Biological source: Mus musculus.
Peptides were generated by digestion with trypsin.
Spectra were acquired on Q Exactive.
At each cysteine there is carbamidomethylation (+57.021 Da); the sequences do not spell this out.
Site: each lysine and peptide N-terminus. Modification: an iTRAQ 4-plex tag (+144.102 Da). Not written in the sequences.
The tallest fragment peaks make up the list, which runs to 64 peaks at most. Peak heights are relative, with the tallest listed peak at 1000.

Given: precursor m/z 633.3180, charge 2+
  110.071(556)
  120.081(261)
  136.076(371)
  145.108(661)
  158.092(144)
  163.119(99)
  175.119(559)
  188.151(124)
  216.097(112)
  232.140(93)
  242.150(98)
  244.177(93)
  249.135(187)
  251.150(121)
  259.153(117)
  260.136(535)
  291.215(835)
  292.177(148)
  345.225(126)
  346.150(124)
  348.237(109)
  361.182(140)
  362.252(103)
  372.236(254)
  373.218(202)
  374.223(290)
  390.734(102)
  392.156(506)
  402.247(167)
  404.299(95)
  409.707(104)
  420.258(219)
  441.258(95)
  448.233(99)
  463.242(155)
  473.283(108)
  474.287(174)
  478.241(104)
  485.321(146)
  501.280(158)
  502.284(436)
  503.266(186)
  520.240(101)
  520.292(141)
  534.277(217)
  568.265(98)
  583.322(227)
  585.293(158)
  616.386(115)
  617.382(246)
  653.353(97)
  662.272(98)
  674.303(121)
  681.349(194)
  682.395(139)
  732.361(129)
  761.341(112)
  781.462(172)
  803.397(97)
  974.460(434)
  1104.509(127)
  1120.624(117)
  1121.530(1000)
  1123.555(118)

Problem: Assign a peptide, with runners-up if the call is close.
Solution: FGNAFHLCR
Match confidence: 99%

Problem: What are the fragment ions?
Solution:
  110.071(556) H immonium
  120.081(261) F immonium
  136.076(371) ?
  145.108(661) whole tag
  158.092(144) y(1)-NH3
  163.119(99) ?
  175.119(559) y(1)
  188.151(124) ?
  216.097(112) ?
  232.140(93) ?
  242.150(98) ?
  244.177(93) ?
  249.135(187) ?
  251.150(121) ?
  259.153(117) ?
  260.136(535) ?
  291.215(835) ?
  292.177(148) b(1)
  345.225(126) ?
  346.150(124) ?
  348.237(109) ?
  361.182(140) ?
  362.252(103) ?
  372.236(254) ?
  373.218(202) ?
  374.223(290) ?
  390.734(102) ?
  392.156(506) ?
  402.247(167) ?
  404.299(95) ?
  409.707(104) b(6)++
  420.258(219) ?
  441.258(95) ?
  448.233(99) y(3)
  463.242(155) b(3)
  473.283(108) ?
  474.287(174) ?
  478.241(104) ?
  485.321(146) ?
  501.280(158) ?
  502.284(436) ?
  503.266(186) ?
  520.240(101) ?
  520.292(141) ?
  534.277(217) b(4)
  568.265(98) y(4)-NH3
  583.322(227) ?
  585.293(158) y(4)
  616.386(115) ?
  617.382(246) ?
  653.353(97) a(5)
  662.272(98) ?
  674.303(121) ?
  681.349(194) b(5)
  682.395(139) ?
  732.361(129) y(5)
  761.341(112) ?
  781.462(172) ?
  803.397(97) y(6)
  974.460(434) y(8)
  1104.509(127) ?
  1120.624(117) ?
  1121.530(1000) ?
  1123.555(118) ?